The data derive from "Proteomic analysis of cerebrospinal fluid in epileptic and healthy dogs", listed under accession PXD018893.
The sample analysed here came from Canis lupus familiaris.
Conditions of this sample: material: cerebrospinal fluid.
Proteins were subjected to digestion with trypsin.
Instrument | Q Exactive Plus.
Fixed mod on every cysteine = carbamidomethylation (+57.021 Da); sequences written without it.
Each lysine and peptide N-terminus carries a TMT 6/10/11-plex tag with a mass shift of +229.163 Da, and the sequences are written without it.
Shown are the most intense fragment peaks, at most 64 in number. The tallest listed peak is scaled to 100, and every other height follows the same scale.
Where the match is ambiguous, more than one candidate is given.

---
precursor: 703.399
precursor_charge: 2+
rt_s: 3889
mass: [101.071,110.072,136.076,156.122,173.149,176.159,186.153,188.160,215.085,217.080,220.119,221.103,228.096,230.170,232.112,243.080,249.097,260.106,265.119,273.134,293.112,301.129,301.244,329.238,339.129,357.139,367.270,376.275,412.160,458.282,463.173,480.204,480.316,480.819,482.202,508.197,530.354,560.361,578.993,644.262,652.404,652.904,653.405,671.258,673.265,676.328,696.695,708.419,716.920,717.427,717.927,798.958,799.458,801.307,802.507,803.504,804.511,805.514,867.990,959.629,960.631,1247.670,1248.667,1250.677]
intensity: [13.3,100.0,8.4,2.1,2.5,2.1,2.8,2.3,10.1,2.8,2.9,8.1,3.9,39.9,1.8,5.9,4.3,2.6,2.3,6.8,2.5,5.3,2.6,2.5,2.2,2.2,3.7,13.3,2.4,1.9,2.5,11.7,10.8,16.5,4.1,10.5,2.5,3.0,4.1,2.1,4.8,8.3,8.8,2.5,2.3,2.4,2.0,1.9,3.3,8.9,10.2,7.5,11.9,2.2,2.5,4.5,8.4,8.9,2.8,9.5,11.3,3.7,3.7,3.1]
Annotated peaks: 376.275 [y1], 329.238 [b1], 458.282 [b2], 301.244 [a1], 230.170 [cleaved tag]
Likeliest peptide: VENCLANK (fairly confident)
PTMs: only the fixed ones
Formula: C54[13C]8H106N14[15N]2O18S
Explained intensity: 13%
Bonds covered: 3 of 7
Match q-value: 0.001
From protein: Alpha-2-macroglobulin (A2M, A0A8C0PDB0)
Position in protein: 560-567
Order not fixed by the main ion series: N3-N7